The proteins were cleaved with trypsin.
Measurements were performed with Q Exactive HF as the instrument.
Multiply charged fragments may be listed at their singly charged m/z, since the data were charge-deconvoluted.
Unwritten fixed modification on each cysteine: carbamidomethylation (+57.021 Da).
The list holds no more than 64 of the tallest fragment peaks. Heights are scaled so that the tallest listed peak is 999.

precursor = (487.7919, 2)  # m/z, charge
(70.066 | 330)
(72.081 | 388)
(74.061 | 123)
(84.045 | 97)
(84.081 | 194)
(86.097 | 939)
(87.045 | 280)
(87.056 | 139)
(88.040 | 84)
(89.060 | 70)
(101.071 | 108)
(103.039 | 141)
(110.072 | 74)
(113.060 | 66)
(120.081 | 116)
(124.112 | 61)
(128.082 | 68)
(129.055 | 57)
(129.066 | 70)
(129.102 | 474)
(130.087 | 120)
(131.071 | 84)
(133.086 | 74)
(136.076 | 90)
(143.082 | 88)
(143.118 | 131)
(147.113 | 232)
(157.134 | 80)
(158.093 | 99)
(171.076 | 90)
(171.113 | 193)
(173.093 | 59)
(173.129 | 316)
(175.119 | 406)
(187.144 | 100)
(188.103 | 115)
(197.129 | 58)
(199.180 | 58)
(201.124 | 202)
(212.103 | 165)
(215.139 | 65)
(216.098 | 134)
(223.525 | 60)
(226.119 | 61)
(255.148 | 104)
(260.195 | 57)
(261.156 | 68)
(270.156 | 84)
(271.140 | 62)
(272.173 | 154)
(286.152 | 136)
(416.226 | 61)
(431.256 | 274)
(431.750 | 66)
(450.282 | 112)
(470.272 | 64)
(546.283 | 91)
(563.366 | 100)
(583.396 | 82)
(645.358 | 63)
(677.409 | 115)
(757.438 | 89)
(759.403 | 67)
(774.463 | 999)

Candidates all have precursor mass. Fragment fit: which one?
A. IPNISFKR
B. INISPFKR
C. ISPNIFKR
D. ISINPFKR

Option C.

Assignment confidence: 99%
Ions assigned: 774.463 y6, 86.097 immonium L/I, 175.119 y1, 70.066 immonium P, 173.129 a2, 431.256 y7 2+, 201.124 b2, 84.081 immonium K-NH3, 212.103 int(PN), 87.056 immonium N, 120.081 immonium F, 677.409 y5, 450.282 y3, 563.366 y4, 158.093 y1-NH3, 757.438 y6-NH3